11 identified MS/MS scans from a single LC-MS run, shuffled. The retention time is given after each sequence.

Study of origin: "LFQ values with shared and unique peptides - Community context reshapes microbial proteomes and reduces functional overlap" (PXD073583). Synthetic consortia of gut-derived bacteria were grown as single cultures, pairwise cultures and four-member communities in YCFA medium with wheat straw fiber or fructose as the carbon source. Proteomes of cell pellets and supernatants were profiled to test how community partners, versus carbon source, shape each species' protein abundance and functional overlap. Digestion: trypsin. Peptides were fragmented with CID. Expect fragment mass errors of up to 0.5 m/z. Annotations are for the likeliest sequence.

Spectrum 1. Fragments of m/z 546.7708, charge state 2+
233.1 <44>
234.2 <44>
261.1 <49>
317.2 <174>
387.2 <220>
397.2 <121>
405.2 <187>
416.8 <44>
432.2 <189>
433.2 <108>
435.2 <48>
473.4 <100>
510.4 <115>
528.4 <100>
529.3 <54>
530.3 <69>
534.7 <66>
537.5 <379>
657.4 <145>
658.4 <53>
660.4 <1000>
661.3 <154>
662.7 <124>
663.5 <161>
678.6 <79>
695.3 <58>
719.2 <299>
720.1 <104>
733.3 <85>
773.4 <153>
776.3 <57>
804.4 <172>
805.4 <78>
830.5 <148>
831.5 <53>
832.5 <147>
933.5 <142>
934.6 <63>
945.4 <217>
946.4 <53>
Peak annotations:
- y3, 317.2
- y7²⁺, 387.2
- a4, 405.2
- y4, 432.2
- b4, 433.2
- y9²⁺, 473.4
- y5-NH3, 528.4
- b5-H2O, 530.3
- p-H2O²⁺, 537.5
- y6, 660.4
- b6, 661.3
- y7, 773.4
- b7, 776.3
- y8, 830.5
- y8 13C, 831.5
- y9, 945.4
- y9 13C, 946.4
Assignment: FDGIDLDAAR (confidence 0.99)
Eluted at 52.8 min

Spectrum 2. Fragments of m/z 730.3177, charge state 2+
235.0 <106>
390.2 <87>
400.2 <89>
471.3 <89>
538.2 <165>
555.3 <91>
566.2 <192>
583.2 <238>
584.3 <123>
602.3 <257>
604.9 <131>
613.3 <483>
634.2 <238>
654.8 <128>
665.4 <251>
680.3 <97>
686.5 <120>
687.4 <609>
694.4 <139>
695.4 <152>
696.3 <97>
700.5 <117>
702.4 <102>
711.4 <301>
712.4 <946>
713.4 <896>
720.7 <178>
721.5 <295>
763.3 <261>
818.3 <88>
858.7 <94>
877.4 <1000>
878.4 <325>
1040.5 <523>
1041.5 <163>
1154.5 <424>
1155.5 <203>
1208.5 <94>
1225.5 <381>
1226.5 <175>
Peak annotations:
- b2, 235.0
- y4, 390.2
- a5, 555.3
- b5-NH3, 566.2
- b5, 583.2
- y11²⁺, 613.3
- y6, 634.2
- b6-NH3, 680.3
- p-H2O²⁺, 721.5
- y7, 763.3
- y8, 877.4
- y8 13C, 878.4
- y9, 1040.5
- y9 13C, 1041.5
- y10, 1154.5
- y10 13C, 1155.5
- y11-NH3, 1208.5
- y11, 1225.5
- y11 13C, 1226.5
Assignment: YAANYNEDETAAK (confidence 0.99)
Eluted at 24.2 min

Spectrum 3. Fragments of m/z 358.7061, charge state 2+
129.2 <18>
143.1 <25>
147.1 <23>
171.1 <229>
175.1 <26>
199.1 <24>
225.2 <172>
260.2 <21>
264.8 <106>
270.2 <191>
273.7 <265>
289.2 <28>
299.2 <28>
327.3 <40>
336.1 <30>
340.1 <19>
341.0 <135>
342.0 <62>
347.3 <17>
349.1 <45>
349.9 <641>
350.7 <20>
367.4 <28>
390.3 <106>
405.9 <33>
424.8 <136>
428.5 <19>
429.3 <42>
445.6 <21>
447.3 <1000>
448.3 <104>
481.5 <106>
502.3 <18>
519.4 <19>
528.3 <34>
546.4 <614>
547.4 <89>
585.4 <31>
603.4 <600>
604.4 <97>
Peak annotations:
- a2, 143.1
- b2, 171.1
- y1, 175.1
- y5-H2O²⁺, 264.8
- b3, 270.2
- y5²⁺, 273.7
- y2, 289.2
- a4, 299.2
- b4, 327.3
- p-H2O²⁺, 349.9
- y3, 390.3
- y4-H2O, 429.3
- y4, 447.3
- y4 13C, 448.3
- y5-H2O, 528.3
- y5, 546.4
- y5 13C, 547.4
- y6-H2O, 585.4
- y6, 603.4
- y6 13C, 604.4
Assignment: IGVGTNR (confidence 0.99)
Eluted at 16.7 min

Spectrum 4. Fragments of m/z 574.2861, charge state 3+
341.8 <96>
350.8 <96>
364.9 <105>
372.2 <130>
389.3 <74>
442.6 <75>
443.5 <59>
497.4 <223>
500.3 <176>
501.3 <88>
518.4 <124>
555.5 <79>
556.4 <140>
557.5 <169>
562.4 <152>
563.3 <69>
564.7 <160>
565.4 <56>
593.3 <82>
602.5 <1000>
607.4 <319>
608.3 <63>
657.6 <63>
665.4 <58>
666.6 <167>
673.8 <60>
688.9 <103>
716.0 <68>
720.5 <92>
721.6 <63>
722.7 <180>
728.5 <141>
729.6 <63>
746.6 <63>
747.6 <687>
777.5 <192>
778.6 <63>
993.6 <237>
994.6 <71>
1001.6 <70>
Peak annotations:
- b6²⁺, 364.9
- b3-H2O, 372.2
- y7²⁺, 389.3
- y9²⁺, 497.4
- b4-H2O, 500.3
- b4, 518.4
- y11²⁺, 602.5
- y5, 607.4
- y5 13C, 608.3
- y12²⁺, 666.6
- y6, 720.5
- b13²⁺, 722.7
- b6, 728.5
- b6 13C, 729.6
- y7, 777.5
- y7 13C, 778.6
- y9, 993.6
- y9 13C, 994.6
- b9, 1001.6
Assignment: EFIQPISEGIEEAMK (confidence 0.99)
Eluted at 73.1 min

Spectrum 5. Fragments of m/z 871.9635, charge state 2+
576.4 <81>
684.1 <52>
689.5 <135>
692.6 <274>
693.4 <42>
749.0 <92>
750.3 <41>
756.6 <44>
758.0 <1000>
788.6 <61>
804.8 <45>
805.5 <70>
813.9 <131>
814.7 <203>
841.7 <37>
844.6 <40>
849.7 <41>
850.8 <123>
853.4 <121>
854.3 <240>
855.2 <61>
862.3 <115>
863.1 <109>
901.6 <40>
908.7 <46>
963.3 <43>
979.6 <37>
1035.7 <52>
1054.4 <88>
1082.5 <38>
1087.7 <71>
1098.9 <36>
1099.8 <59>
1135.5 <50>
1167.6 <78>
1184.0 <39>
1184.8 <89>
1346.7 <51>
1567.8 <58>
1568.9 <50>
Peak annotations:
- y5, 576.4
- y6, 689.5
- y15-H2O²⁺, 749.0
- y15²⁺, 758.0
- y7, 788.6
- y16-H2O²⁺, 805.5
- y16²⁺, 814.7
- y8, 901.6
- b11, 1054.4
- y10, 1087.7
- b12, 1167.6
- y11-H2O, 1184.8
- y13, 1346.7
Assignment: DLPAGSDGELVITNLTK (confidence 0.99)
Eluted at 69.3 min

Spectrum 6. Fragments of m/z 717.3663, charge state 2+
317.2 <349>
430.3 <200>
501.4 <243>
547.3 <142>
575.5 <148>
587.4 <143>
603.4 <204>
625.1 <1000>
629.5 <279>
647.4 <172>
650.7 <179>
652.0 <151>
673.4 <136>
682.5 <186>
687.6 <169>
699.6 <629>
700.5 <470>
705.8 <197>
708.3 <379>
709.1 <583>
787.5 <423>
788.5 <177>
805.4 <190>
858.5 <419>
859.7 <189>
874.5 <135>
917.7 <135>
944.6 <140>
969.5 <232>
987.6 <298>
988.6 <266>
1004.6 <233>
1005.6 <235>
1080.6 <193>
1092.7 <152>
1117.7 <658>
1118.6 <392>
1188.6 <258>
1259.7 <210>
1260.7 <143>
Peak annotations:
- y3, 317.2
- y4, 430.3
- y5, 501.4
- y6, 629.5
- b6, 647.4
- y13²⁺, 652.0
- p-H2O²⁺, 708.3
- y8, 787.5
- y8 13C, 788.5
- b8, 805.4
- y9, 858.5
- y9 13C, 859.7
- y10-H2O, 969.5
- y10, 987.6
- b10, 1004.6
- b11, 1117.7
- b11 13C, 1118.6
- b12, 1188.6
- b13, 1259.7
- b13 13C, 1260.7
Assignment: MMALEAASQAIAAR (confidence 0.98)
Eluted at 58.2 min

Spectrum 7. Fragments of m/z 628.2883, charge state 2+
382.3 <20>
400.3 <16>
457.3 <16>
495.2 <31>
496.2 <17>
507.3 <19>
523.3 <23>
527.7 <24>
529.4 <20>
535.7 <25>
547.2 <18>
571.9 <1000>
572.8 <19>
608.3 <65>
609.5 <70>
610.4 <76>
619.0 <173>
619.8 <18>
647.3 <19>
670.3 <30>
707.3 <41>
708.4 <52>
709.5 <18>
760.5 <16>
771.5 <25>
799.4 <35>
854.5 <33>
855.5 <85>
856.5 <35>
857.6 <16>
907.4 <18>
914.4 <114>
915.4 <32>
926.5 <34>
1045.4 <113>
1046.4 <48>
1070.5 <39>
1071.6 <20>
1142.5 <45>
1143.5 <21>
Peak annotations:
- b4, 457.3
- y9²⁺, 523.3
- y10²⁺, 571.9
- p-H2O²⁺, 619.0
- y6, 670.3
- y7, 799.4
- b8, 907.4
- y8, 914.4
- y8 13C, 915.4
- y9, 1045.4
- y9 13C, 1046.4
- y10, 1142.5
- y10 13C, 1143.5
Assignment: IPMDEYSAAMK (confidence 0.99)
Eluted at 43.9 min

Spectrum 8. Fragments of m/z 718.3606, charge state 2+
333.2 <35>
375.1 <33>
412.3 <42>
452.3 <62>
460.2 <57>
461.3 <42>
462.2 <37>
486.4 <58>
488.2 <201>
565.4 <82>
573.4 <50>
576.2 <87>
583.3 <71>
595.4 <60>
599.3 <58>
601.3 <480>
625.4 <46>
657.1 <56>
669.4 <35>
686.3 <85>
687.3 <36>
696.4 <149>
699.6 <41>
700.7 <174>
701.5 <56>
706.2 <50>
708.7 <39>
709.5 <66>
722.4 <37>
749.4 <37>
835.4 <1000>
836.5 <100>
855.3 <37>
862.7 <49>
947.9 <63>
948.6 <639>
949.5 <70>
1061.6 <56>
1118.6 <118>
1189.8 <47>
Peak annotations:
- y3, 333.2
- b4, 375.1
- a5, 460.2
- y4, 462.2
- b5, 488.2
- a6, 573.4
- b6-H2O, 583.3
- y11²⁺, 595.4
- b6, 601.3
- y5, 625.4
- a7, 686.3
- b7-H2O, 696.4
- p-H2O²⁺, 709.5
- y6, 722.4
- y7, 835.4
- y7 13C, 836.5
- y8, 948.6
- y8 13C, 949.5
- y9, 1061.6
- y10, 1118.6
- y11, 1189.8
Assignment: DMAGLLLPYEADK (confidence 0.99)
Eluted at 75.5 min

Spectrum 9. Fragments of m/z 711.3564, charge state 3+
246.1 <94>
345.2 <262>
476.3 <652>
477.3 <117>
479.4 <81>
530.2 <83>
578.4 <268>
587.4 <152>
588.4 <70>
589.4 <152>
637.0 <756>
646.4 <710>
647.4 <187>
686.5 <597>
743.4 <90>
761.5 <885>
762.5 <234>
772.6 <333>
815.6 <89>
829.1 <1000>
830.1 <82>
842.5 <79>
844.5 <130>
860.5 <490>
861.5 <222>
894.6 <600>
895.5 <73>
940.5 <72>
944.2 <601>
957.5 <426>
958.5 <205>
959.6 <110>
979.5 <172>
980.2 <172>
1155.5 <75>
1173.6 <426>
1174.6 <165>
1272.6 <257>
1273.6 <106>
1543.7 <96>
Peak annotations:
- y2, 246.1
- y3, 345.2
- y4, 476.3
- y4 13C, 477.3
- b9²⁺, 479.4
- b11-H2O²⁺, 578.4
- b11²⁺, 587.4
- y5, 589.4
- b12²⁺, 637.0
- y6, 646.4
- y6 13C, 647.4
- b13²⁺, 686.5
- y7-H2O, 743.4
- y7, 761.5
- y7 13C, 762.5
- b15²⁺, 772.6
- b16²⁺, 829.1
- y8-H2O, 842.5
- b8, 844.5
- y8, 860.5
- y8 13C, 861.5
- b17²⁺, 894.6
- b9-NH3, 940.5
- b18²⁺, 944.2
- b9, 957.5
- b9 13C, 958.5
- y9, 959.6
- b19²⁺, 979.5
- b11-H2O, 1155.5
- b11, 1173.6
- b11 13C, 1174.6
- b12, 1272.6
- b12 13C, 1273.6
- b15, 1543.7
Assignment: SGVDNIEEISEVVDGIMVAR (confidence 0.99)
Eluted at 79.1 min

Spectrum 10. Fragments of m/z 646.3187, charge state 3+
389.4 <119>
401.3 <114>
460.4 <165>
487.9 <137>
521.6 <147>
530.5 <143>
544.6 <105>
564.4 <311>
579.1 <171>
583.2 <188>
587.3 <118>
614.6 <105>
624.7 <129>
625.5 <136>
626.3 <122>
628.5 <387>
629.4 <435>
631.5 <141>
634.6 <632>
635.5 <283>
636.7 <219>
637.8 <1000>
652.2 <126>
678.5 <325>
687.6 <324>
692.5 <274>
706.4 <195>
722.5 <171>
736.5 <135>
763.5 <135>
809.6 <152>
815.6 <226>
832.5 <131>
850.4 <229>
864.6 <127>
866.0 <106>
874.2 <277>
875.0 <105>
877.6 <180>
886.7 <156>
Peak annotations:
- b4, 389.4
- y3, 401.3
- b9²⁺, 487.9
- b10²⁺, 544.6
- y4, 564.4
- y11²⁺ or b12²⁺, 652.2
- b13-H2O²⁺, 678.5
- b13²⁺, 687.6
- y6, 736.5
- b7, 763.5
- y7-H2O, 832.5
- y7, 850.4
- b8, 877.6
Assignment: TAESFVQNPLNTAYPER (confidence 0.99)
Eluted at 55.2 min

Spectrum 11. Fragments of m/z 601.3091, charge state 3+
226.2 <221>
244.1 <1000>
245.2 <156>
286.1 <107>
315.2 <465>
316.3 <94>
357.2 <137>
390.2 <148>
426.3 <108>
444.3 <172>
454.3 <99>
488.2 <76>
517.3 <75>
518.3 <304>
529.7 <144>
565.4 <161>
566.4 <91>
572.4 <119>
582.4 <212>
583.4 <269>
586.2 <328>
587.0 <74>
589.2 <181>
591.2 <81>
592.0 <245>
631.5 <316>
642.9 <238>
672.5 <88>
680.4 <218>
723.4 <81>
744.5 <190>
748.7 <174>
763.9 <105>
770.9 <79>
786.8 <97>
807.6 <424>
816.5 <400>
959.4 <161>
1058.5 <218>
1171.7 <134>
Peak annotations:
- b4, 357.2
- y3, 390.2
- b5, 488.2
- y4, 518.3
- y9²⁺ or b11²⁺, 529.7
- b12²⁺, 586.2
- y5, 631.5
- b13²⁺, 642.9
- y13²⁺, 723.4
- y6, 744.5
- b15²⁺, 763.9
- y15-H2O²⁺, 807.6
- y15²⁺, 816.5
- b10, 959.4
- b11, 1058.5
- b12, 1171.7
Assignment: AVADMAEGDVVLLQNTR (confidence 0.99)
Eluted at 63.0 min